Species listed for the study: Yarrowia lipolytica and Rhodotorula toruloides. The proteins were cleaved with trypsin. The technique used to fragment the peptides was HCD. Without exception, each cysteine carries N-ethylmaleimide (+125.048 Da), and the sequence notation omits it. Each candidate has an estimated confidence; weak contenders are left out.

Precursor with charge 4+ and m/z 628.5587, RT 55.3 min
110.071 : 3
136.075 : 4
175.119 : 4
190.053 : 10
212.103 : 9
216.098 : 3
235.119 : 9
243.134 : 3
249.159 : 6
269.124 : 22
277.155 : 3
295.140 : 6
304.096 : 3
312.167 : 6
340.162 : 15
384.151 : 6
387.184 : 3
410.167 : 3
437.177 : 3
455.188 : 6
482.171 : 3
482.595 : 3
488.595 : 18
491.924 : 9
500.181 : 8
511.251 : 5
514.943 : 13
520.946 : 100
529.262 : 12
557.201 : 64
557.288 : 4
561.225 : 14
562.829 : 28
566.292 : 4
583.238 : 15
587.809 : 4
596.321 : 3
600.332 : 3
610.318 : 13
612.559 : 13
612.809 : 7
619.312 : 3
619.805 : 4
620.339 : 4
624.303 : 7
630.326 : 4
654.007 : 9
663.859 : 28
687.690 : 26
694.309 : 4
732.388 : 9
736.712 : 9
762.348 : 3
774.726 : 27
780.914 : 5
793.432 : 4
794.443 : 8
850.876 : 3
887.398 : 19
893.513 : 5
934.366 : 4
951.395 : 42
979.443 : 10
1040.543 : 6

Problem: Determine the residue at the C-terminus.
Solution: R, arginine.

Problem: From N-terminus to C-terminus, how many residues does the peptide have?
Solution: It has 21 residues.

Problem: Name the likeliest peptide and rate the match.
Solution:
  [Acetyl]-M[Oxidation]NFTAGRDPHSDPLNLENIRR [99%]

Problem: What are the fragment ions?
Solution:
mz,ion
110.071,imm H
175.119,y1
190.053,b1
235.119,internal PH
243.134,internal LE
304.096,b2
437.177,internal DPHS
488.595,y12+++
520.946,y13+++
562.829,y9++
612.559,prec-CH4SO++++
612.809,prec-CH4SO++++ M+1
620.339,y10++
624.303,prec-NH3++++
630.326,y16+++
654.007,y17+++
663.859,y11++
687.690,y18+++
732.388,y12++
736.712,y19+++
774.726,y20+++
780.914,y13++
887.398,b8-CH4SO
934.366,b8-NH3
951.395,b8

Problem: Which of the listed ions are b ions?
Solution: b1, b2 and b8.